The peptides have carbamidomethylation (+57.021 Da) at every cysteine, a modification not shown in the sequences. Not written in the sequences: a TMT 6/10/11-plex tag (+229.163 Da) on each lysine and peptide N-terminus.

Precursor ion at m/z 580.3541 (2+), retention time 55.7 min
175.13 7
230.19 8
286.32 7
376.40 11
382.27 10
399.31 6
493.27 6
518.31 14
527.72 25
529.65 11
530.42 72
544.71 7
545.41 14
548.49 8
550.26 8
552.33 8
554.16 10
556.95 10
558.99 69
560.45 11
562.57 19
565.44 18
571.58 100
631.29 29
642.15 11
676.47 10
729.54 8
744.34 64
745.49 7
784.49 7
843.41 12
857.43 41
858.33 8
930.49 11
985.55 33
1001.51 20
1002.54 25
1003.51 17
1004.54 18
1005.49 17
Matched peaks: prec-18(2+) at 571.58 | b5 at 744.34 | b6 at 857.43 | b7 at 985.55 | b4 at 631.29 | b3 at 518.31 | y7 at 843.41 | y6 at 729.54 | b6 M+1 at 858.33 | y1 at 175.13 | b5 M+1 at 745.49
Ranking:
#1 SNSLLLQR - very high
Molecular formula: C47[13C]4H91N14[15N]O15; Monoisotopic mass: 1158.6924 Da; Precursor mass error: +1.1 ppm; Explained intensity: 40%; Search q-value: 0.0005; From protein: Roquin-2 (Rc3h2, P0C090); Measured neutral mass: 1158.694 Da

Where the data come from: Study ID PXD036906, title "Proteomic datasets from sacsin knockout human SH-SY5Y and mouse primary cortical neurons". Source species: Mus musculus. Peptides were produced with trypsin as the protease. Peptides were fragmented with CID. Expect fragment mass errors of up to 0.5 m/z.